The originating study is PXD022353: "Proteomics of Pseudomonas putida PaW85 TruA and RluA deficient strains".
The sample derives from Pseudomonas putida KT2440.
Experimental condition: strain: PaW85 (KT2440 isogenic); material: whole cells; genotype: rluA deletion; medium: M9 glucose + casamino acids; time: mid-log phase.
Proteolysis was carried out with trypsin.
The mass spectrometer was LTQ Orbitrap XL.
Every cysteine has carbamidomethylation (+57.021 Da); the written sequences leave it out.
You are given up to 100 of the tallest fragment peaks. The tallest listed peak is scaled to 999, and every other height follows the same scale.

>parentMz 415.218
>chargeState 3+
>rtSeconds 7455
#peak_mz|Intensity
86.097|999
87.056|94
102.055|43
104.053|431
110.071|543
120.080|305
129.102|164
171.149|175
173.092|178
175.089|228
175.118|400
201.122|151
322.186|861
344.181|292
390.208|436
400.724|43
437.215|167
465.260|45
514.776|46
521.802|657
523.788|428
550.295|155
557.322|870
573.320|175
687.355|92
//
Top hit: GGTEVIHIN(deam)FR
Confidence: confident, 99%
Molecular formula: C55H86N16O17
Explained intensity: 51%
Cleavages seen: 7 of 10
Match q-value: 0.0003
From protein: Acetolactate synthase (PP_1157, Q877U6)
Residues: 285-295
Order taken from the database: G1-T3, E4-V5
Peaks accounted for: 86.097: Imm-L/I; 322.186: y2; 110.071: Imm-H; 175.118: y1; 120.080: Imm-F; 344.181: y5++; 437.215: y3; 550.295: y4; 87.056: a2; 687.355: y5; 514.776: y8++; 102.055: Imm-E; 400.724: y6++